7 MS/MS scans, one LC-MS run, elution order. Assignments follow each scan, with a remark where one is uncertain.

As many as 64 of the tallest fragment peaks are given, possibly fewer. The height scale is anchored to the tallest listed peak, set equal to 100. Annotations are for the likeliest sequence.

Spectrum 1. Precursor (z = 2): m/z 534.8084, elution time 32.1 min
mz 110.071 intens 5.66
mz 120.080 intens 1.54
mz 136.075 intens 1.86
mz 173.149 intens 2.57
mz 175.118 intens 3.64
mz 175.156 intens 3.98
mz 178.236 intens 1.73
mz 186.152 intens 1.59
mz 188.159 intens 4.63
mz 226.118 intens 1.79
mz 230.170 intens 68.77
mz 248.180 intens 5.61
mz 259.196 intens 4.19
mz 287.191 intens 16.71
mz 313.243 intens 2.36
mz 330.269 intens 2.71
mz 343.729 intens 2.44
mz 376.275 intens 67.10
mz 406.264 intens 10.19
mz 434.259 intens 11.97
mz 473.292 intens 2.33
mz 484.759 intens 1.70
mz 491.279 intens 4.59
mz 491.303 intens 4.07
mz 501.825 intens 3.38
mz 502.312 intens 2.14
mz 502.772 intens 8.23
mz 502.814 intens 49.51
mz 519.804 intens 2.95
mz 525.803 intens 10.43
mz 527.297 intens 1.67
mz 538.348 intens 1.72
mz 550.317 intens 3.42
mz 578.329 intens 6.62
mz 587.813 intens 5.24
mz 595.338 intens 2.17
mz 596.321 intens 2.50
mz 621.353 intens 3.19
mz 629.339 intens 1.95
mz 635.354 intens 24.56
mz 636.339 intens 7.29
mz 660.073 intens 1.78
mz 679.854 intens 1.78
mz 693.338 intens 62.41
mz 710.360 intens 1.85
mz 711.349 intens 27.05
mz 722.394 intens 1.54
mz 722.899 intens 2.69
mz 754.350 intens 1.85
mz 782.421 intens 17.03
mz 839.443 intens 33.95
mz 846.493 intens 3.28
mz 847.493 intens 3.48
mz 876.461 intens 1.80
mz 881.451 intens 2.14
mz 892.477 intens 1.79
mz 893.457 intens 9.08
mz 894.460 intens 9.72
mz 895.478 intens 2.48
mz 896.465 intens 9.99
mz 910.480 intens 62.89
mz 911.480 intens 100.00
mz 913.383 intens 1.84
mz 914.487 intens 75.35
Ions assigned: no assignments
Plausible peptides: no reliable match

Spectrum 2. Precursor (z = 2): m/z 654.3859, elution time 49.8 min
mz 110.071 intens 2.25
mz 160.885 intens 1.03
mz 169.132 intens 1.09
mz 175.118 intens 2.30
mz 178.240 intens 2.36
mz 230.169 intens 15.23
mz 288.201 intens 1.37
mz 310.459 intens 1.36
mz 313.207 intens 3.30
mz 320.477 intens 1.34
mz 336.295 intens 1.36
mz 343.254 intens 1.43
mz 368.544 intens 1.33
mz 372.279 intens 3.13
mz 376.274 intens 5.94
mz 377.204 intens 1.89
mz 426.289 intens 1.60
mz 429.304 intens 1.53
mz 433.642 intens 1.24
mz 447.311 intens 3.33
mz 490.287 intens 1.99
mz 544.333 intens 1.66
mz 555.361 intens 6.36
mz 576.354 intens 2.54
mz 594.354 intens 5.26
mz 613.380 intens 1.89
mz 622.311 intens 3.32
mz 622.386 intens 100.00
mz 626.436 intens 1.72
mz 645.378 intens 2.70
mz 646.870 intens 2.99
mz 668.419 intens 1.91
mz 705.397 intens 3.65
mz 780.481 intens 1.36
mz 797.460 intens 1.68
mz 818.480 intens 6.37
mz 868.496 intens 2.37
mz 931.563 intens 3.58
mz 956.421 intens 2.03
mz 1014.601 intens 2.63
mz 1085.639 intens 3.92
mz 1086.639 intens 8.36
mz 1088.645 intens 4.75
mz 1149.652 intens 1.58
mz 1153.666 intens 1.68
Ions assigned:
622.39  p-64^2
230.17  tag ion
818.48  y5
376.27  y1
705.40  y4
931.56  y6
447.31  y2
645.38  p-18^2
576.35  y3
868.50  b6-64
490.29  b2
668.42  b4-64
377.20  b1
797.46  b5-64
426.29  b2-64
429.30  y2-18
Plausible peptides: {"[+229.1629]-M[+15.9949]IIEEAK[+229.1629]": "45%", "[+229.1629]-M[+15.9949]LLEEAK[+229.1629]": "45%"}

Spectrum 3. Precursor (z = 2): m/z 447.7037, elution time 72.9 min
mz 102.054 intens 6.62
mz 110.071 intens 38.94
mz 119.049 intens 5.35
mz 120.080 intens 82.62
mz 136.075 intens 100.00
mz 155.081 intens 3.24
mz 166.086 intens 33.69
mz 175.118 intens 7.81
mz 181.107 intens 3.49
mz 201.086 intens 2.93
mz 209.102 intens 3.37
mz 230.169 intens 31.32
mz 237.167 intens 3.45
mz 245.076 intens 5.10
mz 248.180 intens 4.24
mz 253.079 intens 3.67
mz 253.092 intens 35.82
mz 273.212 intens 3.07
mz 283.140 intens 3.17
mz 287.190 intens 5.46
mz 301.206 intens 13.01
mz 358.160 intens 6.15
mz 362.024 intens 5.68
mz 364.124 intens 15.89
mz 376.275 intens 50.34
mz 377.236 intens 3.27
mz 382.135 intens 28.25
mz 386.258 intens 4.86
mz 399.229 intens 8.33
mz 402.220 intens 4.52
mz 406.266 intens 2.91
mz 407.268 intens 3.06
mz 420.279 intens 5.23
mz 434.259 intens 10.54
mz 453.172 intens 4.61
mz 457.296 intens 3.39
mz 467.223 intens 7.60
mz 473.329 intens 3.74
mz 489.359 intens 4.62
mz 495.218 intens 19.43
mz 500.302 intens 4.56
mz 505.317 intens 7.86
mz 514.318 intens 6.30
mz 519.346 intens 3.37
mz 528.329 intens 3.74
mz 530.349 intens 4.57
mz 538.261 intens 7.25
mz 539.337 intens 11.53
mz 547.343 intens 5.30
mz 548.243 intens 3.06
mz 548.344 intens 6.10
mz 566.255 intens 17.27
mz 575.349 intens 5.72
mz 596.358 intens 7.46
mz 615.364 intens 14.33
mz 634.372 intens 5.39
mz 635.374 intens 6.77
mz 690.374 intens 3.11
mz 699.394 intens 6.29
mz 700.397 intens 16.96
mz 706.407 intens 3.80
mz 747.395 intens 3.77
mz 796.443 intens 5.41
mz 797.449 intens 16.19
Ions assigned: no assignments
Plausible peptides: unassigned

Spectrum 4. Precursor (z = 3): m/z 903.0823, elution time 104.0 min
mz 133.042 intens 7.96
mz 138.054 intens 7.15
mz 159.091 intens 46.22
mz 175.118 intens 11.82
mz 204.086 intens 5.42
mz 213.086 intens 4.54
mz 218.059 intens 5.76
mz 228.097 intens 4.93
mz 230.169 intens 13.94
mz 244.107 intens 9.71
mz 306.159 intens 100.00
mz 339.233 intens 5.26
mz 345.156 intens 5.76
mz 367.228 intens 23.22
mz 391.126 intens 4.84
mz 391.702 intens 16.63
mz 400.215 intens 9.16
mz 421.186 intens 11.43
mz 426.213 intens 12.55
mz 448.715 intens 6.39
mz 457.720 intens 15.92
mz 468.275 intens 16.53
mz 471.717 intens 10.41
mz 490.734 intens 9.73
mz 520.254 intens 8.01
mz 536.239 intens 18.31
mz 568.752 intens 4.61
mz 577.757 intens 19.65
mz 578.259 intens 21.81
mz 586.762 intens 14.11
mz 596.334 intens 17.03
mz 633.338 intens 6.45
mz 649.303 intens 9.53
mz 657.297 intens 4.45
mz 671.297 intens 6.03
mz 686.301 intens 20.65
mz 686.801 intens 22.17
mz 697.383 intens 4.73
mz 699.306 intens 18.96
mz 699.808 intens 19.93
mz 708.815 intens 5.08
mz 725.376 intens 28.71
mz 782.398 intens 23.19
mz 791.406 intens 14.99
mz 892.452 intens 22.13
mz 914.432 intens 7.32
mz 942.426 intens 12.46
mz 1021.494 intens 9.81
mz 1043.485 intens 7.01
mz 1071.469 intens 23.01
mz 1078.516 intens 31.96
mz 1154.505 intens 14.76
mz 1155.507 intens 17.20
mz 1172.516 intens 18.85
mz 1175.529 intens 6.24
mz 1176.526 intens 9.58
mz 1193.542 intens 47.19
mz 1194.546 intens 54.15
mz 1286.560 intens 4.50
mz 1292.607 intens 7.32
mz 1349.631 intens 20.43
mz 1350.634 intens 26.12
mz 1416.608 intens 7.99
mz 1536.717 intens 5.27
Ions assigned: no assignments
Plausible peptides: no reliable match

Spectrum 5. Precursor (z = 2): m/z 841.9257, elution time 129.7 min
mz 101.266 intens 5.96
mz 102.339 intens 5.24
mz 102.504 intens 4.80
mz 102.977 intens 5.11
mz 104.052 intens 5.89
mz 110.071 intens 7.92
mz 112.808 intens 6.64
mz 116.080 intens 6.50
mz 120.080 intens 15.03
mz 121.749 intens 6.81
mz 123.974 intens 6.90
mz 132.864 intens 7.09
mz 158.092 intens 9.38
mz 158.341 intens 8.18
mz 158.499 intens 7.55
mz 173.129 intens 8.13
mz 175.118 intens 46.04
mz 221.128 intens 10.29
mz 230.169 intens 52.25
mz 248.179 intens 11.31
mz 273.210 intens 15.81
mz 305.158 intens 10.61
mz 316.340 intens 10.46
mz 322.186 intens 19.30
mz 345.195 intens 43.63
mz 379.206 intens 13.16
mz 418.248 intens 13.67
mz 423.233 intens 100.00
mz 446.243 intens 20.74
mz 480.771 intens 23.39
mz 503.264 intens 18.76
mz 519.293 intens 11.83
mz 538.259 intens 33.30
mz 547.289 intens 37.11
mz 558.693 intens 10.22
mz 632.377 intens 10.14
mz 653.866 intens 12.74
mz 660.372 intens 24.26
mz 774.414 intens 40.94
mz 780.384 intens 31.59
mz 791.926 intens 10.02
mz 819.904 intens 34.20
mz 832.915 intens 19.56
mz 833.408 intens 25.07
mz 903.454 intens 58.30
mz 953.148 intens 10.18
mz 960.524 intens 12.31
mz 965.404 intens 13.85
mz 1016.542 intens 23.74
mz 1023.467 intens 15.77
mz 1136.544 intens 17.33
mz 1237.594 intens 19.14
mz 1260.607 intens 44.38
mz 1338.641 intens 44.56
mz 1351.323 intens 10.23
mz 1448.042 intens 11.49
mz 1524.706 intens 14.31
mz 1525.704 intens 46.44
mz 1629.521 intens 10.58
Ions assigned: no assignments
Plausible peptides: no reliable match

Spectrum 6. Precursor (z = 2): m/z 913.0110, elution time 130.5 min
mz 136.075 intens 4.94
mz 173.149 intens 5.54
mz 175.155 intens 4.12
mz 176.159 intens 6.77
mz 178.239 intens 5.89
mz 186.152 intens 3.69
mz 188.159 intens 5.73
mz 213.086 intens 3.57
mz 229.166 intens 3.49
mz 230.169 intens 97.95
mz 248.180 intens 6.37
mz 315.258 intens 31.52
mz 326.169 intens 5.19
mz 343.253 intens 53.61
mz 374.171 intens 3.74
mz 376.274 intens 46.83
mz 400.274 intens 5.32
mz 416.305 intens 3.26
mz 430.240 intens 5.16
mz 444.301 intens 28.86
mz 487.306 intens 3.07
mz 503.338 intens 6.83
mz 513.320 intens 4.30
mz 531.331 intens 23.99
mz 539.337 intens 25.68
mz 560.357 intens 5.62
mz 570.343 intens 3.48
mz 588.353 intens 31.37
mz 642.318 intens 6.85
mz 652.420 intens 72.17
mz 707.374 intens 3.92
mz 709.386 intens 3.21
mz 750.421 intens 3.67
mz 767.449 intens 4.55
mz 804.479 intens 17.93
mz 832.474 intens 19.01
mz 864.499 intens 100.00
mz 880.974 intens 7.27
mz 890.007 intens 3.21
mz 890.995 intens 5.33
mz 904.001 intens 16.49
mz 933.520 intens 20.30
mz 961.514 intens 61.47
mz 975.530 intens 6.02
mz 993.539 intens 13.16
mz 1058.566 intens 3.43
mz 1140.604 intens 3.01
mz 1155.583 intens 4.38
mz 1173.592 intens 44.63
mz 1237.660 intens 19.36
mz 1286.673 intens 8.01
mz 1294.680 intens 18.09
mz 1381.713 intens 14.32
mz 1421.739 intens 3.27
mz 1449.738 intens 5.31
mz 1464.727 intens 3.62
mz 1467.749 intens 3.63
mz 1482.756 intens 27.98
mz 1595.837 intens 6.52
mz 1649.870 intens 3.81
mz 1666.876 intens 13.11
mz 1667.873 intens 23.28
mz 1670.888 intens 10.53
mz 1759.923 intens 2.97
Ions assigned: no assignments
Plausible peptides: no reliable match

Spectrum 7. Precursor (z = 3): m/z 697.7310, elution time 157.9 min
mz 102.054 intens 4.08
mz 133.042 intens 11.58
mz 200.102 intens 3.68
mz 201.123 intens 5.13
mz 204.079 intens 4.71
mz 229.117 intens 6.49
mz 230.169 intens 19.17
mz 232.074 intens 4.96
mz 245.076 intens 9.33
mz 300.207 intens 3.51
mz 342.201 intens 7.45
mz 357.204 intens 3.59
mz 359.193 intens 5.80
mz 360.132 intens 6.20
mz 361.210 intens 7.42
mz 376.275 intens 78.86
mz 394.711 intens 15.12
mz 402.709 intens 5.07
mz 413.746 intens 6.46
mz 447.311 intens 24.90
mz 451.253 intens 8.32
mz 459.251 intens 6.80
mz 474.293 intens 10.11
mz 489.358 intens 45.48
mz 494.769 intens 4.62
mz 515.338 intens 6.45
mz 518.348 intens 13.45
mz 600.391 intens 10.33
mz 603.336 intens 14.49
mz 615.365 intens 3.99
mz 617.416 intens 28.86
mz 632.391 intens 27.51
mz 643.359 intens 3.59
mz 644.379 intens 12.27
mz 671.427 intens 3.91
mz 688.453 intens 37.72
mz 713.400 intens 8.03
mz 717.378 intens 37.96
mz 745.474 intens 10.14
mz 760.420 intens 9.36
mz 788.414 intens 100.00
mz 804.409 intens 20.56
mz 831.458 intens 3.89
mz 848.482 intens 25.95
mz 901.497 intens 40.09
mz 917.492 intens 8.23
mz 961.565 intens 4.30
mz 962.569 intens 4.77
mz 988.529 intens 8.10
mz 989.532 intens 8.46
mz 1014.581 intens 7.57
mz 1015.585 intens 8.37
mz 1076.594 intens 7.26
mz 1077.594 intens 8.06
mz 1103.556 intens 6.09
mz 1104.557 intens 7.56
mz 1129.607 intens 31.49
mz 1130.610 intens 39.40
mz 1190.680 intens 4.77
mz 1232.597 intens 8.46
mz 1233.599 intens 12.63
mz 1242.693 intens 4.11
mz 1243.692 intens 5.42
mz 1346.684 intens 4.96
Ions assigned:
788.41  b5
376.28  y1
489.36  y2
901.50  b6
1130.61  b8+i
717.38  b4
688.45  y4
1129.61  b8
617.42  y3
848.48  y5
230.17  tag ion
603.34  b3
133.04  C(cam) immonium
600.39  y3-17
474.29  b2
760.42  a5
1015.59  b7+i
1077.59  y7+i
1014.58  b7
342.20  ILD internal
361.21  b1
1076.59  y7
229.12  LD internal
360.13  C[+57.0215]AQ internal
1243.69  b9+i
201.12  LD-28 internal
232.07  C[+57.0215]A internal
962.57  y6+i
204.08  C[+57.0215]A-28 internal
961.57  y6
1242.69  b9
102.05  E immonium
671.43  y4-17
831.46  y5-17
200.10  AQ internal
Plausible peptides: {"[+229.1629]-MIENAILDLC[+57.0215]AQLK[+229.1629] with an M+1 precursor": "90%"}
Bond coverage: 13 of 13

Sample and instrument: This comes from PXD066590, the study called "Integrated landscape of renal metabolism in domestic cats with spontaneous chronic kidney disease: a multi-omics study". Organism of origin: Felis catus. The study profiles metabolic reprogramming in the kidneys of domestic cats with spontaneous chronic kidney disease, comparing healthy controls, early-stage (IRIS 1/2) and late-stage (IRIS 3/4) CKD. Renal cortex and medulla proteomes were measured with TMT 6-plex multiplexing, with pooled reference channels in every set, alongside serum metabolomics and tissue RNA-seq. Experimental condition: material: kidney cortex. The sample was digested using trypsin. Note that the instrument was Orbitrap Fusion Lumos.